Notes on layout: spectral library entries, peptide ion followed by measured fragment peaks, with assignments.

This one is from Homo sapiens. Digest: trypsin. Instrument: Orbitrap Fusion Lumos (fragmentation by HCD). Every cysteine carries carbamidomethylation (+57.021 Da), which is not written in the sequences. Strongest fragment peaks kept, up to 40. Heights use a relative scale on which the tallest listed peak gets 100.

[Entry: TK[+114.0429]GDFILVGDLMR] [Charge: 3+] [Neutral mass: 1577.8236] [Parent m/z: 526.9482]
idx          Mass         intensity    annotation
---------------------------------------------------
1            136.075      9
2            147.112      5
3            152.056      5
4            175.119      10           y1
5            177.937      4
6            178.203      21
7            178.223      63
8            183.114      4
9            185.165      7
10           206.544      5
11           288.990      5
12           369.806      4
13           419.245      27           y3
14           516.250      7
15           534.268      13           y4
16           591.292      100          y5
17           663.311      40           b5
18           690.362      54           y6
19           758.381      7            b6-18
20           776.394      61           b6
21           803.444      30           y7
22           889.479      24           b7
23           1111.589     5
24           1338.759     6
$$$$
Conf.: 0.99

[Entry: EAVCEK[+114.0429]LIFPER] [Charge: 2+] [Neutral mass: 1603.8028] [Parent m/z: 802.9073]
idx          Mass         intensity    annotation
---------------------------------------------------
1            143.240      6
2            160.615      8
3            163.733      8
4            178.212      100
5            178.231      13
6            201.087      11           b2
7            243.746      8
8            277.154      10
9            289.651      8
10           401.215      22           y3
11           548.285      39           y4
12           614.283      11
13           653.852      10
14           661.368      12           y5
15           774.447      13           y6
16           1057.527     13           b8
17           1145.630     10           y8
18           1233.678     12
$$$$
Conf.: 0.99